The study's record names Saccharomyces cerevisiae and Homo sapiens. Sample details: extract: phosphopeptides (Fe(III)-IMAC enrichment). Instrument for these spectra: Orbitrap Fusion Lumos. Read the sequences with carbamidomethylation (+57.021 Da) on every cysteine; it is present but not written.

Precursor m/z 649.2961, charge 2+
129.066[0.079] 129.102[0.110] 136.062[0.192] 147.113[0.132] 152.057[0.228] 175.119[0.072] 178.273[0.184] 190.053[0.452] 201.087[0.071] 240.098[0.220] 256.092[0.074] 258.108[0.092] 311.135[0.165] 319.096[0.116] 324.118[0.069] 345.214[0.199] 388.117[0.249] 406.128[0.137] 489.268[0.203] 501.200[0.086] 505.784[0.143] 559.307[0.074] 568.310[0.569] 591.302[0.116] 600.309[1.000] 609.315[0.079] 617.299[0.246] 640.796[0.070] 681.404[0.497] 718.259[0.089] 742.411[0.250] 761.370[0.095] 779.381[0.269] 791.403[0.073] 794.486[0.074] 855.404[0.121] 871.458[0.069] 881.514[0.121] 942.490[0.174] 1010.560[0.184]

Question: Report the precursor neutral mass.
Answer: It is 1296.578 Da, since (m/z − 1.00728) × 2 gives that value.

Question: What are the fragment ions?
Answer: precursor-H3PO4 2+ 600.31, y6-H3PO4 681.40, b1 190.05, y6 779.38, b3-H2O 388.12, precursor-CH4SO 2+ 617.30, y3 345.21, y9-H3PO4 1010.56, y9-H3PO4 2+ 505.78, b3 406.13, y1 147.11, y8-H3PO4 881.51, b7-H3PO4 855.40, b2 319.10, y1-H2O 129.10, y6-H2O 761.37, b4-H2O 501.20, y7-H3PO4 794.49

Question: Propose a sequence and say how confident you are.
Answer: (+42.01)-M(+15.99)ESLPRT(+79.97)PTK, 95%

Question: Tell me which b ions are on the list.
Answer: b1, b2 and b3.